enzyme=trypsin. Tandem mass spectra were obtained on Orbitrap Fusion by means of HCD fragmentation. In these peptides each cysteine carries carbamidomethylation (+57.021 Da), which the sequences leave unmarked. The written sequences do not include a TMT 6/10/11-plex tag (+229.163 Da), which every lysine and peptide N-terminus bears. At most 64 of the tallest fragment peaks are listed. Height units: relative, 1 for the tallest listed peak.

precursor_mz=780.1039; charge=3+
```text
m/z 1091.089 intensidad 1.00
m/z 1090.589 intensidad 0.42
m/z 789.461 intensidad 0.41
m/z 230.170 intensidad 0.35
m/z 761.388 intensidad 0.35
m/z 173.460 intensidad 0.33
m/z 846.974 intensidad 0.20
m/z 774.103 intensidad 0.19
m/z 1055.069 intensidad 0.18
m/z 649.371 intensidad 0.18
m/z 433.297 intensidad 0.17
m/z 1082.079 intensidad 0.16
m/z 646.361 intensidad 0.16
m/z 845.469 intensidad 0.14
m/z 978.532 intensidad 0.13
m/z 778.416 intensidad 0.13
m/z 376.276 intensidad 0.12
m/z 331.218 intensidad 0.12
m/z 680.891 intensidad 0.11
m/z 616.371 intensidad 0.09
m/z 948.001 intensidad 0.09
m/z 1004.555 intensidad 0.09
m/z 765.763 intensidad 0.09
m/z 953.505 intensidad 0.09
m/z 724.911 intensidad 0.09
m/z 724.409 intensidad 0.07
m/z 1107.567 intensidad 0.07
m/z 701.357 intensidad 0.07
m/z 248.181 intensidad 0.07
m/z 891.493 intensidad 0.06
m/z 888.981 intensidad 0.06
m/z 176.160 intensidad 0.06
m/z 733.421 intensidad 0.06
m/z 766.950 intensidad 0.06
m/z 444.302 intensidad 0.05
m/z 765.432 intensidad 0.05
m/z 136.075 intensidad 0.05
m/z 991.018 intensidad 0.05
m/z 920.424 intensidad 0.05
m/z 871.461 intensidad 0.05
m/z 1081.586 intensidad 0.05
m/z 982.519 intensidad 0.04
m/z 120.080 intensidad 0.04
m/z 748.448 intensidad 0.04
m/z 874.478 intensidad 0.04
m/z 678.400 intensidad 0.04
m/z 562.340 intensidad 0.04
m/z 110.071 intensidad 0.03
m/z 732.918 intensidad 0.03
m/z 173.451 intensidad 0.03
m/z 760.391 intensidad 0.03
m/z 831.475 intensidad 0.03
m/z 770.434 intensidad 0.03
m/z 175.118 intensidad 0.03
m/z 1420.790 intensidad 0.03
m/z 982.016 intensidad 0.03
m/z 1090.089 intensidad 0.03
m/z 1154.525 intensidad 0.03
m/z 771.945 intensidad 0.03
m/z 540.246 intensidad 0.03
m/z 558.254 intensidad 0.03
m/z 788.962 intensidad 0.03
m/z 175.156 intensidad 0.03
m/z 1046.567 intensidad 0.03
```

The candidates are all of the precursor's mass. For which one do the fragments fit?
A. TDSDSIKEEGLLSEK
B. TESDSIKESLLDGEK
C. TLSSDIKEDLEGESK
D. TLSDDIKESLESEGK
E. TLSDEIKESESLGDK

It is D, TLSDDIKESLESEGK.

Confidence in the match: 99%
Labelled peaks: 376.276 y1; 433.297 y2; 562.340 y3; 649.371 y4; 778.416 y5; 891.493 y6; 978.532 y7; 1107.567 y8; 732.918 y9++; 789.461 y10++; 846.974 y11++; 948.001 y13++; 1004.555 y14++; 331.218 b1; 444.302 b2; 646.361 b4; 761.388 b5; 874.478 b6; 616.371 b7++; 680.891 b8++; 724.409 b9++; 845.469 b11++; 888.981 b12++; 953.505 b13++; 982.016 b14++; 771.945 b10-H2O++; 774.103 precursor-H2O+++; 230.170 intact tag; 724.911 b9++ iso1; 733.421 y9++ iso1; 982.519 b14++ iso1